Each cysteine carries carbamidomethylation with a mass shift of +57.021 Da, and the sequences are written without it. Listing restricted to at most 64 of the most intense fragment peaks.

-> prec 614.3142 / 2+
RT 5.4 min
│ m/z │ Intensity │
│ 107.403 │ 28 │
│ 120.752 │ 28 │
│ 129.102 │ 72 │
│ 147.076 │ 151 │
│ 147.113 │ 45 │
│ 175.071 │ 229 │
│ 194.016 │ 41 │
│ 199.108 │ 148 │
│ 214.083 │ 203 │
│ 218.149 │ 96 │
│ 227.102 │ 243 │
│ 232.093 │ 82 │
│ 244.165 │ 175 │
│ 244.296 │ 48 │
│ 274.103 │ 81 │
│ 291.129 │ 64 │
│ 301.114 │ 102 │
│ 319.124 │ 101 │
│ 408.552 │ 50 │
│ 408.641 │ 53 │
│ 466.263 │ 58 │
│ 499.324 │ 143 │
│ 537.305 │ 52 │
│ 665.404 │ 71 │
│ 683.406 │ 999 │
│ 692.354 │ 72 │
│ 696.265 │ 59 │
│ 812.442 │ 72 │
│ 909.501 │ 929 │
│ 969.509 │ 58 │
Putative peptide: SSGSPEPSPAIAK, 0.99
Precursor mass error: -0.4 ppm
Interpreted peaks:
m/z 147.113: y1
m/z 218.149: y2
m/z 499.324: y5
m/z 683.406: y7
m/z 812.442: y8
m/z 909.501: y9
m/z 175.071: b2
m/z 232.093: b3
m/z 319.124: b4
m/z 129.102: y1-H2O
m/z 214.083: b3-H2O
m/z 301.114: b4-H2O
m/z 147.076: a2
m/z 291.129: a4
m/z 199.108: int PE-CO
m/z 227.102: int PE
m/z 466.263: int PSPAI
m/z 537.305: int PSPAIA

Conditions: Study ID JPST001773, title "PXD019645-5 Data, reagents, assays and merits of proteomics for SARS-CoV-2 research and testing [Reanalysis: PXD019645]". The protein sample was treated with trypsin for digestion. The instrument in this experiment was Orbitrap Fusion Lumos.